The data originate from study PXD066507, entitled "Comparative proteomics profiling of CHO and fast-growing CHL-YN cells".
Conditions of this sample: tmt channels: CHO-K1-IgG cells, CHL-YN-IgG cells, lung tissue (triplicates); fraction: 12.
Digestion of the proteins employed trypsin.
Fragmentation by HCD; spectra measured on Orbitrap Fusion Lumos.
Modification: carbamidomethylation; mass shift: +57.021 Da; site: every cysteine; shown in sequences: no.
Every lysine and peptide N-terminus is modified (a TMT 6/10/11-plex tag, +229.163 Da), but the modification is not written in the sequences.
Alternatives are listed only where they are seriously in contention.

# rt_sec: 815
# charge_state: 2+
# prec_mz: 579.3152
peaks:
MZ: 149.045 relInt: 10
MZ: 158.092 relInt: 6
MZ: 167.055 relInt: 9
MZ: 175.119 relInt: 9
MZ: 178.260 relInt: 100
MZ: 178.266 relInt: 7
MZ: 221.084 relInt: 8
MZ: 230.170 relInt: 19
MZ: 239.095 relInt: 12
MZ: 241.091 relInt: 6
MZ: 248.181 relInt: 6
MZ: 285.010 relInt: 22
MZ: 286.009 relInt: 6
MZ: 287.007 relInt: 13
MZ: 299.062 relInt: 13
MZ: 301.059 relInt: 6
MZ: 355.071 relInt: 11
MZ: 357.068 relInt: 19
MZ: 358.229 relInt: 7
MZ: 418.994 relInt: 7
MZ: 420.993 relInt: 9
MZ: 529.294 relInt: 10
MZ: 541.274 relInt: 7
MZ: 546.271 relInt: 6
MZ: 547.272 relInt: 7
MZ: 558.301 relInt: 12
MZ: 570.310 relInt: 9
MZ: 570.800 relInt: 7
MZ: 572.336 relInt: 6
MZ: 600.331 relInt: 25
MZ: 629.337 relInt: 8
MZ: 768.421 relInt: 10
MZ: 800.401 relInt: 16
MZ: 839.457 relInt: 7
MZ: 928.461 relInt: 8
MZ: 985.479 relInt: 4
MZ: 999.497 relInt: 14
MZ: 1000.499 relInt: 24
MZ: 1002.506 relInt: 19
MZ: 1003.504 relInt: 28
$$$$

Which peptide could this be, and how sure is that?
QGNAPAASGR
ID confidence: almost certain, 99%
Also possible: nothing close

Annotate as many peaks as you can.
158.09 y1-NH3+ | 175.12 y1+ | 230.17 whole tag | 358.23 b1+ | 529.29 b3+ | 541.27 y6-NH3+ | 558.30 y6+ | 570.31 precursor-H2O++ | 570.80 precursor-NH3++ | 572.34 a4+ | 600.33 b4+ | 629.34 y7+ | 768.42 b6+ | 800.40 y9+ | 839.46 b7+

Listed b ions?
b1, b3, b4, b6 and b7.